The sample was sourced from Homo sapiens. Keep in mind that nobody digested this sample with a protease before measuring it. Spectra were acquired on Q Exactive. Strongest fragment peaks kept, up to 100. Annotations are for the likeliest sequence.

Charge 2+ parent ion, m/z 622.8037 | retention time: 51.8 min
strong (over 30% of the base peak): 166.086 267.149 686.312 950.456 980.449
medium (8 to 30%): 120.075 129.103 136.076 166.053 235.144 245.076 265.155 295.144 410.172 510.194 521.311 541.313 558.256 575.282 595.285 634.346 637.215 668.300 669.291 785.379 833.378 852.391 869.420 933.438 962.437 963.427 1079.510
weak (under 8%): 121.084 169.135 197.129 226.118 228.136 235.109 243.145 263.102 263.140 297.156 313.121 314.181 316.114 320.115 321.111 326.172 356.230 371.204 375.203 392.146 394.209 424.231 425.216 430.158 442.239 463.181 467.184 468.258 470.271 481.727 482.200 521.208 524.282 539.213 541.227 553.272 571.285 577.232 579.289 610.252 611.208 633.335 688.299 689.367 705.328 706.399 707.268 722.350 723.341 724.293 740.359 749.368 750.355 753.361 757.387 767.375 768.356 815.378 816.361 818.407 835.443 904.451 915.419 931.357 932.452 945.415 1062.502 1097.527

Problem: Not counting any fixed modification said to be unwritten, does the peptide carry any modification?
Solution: No, nothing to report.

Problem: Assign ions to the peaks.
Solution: 166.086 y1+; 265.155 y2+; 521.311 y4+; 706.399 y6+; 835.443 y7+; 950.456 y8+; 1097.527 y9+; 295.144 b2+; 410.172 b3+; 539.213 b4+; 610.252 b5+; 724.293 b6+; 852.391 b7+; 980.449 b8+; 1079.510 b9+; 375.203 y3-H2O+; 689.367 y6-NH3+; 818.407 y7-NH3+; 932.452 y8-H2O+; 933.438 y8-NH3+; 521.208 b4-H2O+; 707.268 b6-NH3+; 962.437 b8-H2O+; 963.427 b8-NH3+; 481.727 b8-H2O++; 1062.502 b9-NH3+; 267.149 a2+; 228.136 internal QV; 235.109 internal FD-CO; 243.145 internal NK; 245.076 internal DE; 263.102 internal FD; 314.181 internal ANK; 316.114 internal DEA; 356.230 internal KQV; 371.204 internal NKQ; 392.146 internal FDE; 430.158 internal DEAN; 442.239 internal ANKQ; 463.181 internal FDEA; 470.271 internal NKQV

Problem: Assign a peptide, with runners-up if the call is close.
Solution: FFDEANKQVF 0.99

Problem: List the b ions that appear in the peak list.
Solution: b2, b3, b4, b5, b6, b7, b8 and b9.

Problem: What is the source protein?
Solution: Regulator of MON1-CCZ1 complex (RMC1, Q96DM3), residues 27 to 36.

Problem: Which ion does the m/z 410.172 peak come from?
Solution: Identity of m/z 410.172: b3+ - the first 3 residues (FFD), charge 1+.

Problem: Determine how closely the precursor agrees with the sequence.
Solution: Theoretical m/z = 622.8009, thus error = +4.4 ppm.